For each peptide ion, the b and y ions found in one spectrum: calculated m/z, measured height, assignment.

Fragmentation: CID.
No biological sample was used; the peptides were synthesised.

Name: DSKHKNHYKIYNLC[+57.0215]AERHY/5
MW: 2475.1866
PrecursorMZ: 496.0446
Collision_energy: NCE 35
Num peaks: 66
159.0853 15 y3³⁺
160.0737 5 y2²⁺
166.0842 40 b3²⁺
182.0812 379 y1
199.4432 39 b5³⁺
202.0994 13 y4³⁺
203.0663 70 b2
234.6137 18 b4²⁺
237.4575 20 b6³⁺
238.1242 133 y3²⁺
279.1220 83 y6³⁺
283.1438 38 b7³⁺
298.6612 174 b5²⁺
302.6455 27 y4²⁺
319.1401 88 y2
331.1612 44 b3
337.4983 19 b8³⁺
338.1641 116 y5²⁺
354.8310 28 y8³⁺
355.6826 99 b6²⁺
380.1966 189 b9³⁺
409.1855 282 y9³⁺
418.1794 720 y6²⁺
424.2121 202 b7²⁺
446.8802 272 y10³⁺
468.2201 235 b4
472.2457 100 b11³⁺
474.7214 423 y7²⁺
475.2412 953 y3
505.7438 150 b8²⁺
510.2600 74 b12³⁺
531.7429 648 y8²⁺
543.9329 364 y12³⁺
547.9547 253 b13³⁺
569.7913 795 b9²⁺
589.6192 999 y13³⁺
596.3151 193 b5
601.2983 513 b14³⁺
604.2838 366 y4
613.2746 788 y9²⁺
626.3333 320 b10²⁺
627.6335 418 y14³⁺
667.9915 89 b16³⁺
669.8166 269 y10²⁺
670.3318 476 y15³⁺
675.3209 323 y5
707.8649 46 b11²⁺
710.3580 141 b6
716.0182 194 y16³⁺
720.0252 137 b17³⁺
733.8641 162 y11²⁺
758.7165 8 y17³⁺
764.8864 112 b12²⁺
787.7272 7 y18³⁺
815.3958 102 y12²⁺
821.4285 60 b13²⁺
835.3516 175 y6
847.4169 20 b7
883.9252 10 y13²⁺
901.4438 23 b14²⁺
936.9623 6 b15²⁺
940.9467 6 y14²⁺
948.4356 33 y7
1010.4802 11 b8
1062.4785 8 y8
1073.5236 3 y16²⁺

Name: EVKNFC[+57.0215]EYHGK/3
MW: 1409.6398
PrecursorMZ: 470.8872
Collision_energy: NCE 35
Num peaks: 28
147.1128 16 y1
171.1002 16 y3²⁺
179.1103 1 b3²⁺
204.1343 148 y2
229.1183 17 b2
236.1317 1 b4²⁺
252.6319 146 y4²⁺
309.6659 230 b5²⁺
317.1532 34 y5²⁺
341.1932 123 y3
357.2133 9 b3
389.6812 21 b6²⁺
397.1685 199 y6²⁺
454.2025 37 b7²⁺
470.7027 107 y7²⁺
504.2565 376 y4
527.7242 237 y8²⁺
591.7717 292 y9²⁺
604.2637 28 b9²⁺
618.3246 59 b5
633.2991 999 y5
641.3058 107 y10²⁺
778.3552 3 b6
793.3298 69 y6
907.3978 5 b7
940.3982 2 y7
1054.4410 4 y8
1070.4612 2 b8

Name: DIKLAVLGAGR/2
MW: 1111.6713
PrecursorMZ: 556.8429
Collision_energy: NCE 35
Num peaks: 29
175.1190 10 y1
229.1183 16 b2
232.1404 20 y2
237.1452 2 y5²⁺
271.1708 1 b5²⁺
286.6794 3 y6²⁺
303.1775 41 y3
322.1979 4 y7²⁺
357.2133 59 b3
360.1990 373 y4
377.2471 1 b7²⁺
378.7400 1 y8²⁺
441.2764 1 b9²⁺
442.7874 644 y9²⁺
469.7871 3 b10²⁺
470.2973 310 b4
473.2831 296 y5
499.3295 999 y10²⁺
541.3344 138 b5
572.3515 344 y6
640.4028 102 b6
643.3886 876 y7
753.4869 156 b7
756.4727 837 y8
810.5084 25 b8
881.5455 21 b9
884.5676 82 y9
938.5670 12 b10
997.6517 1 y10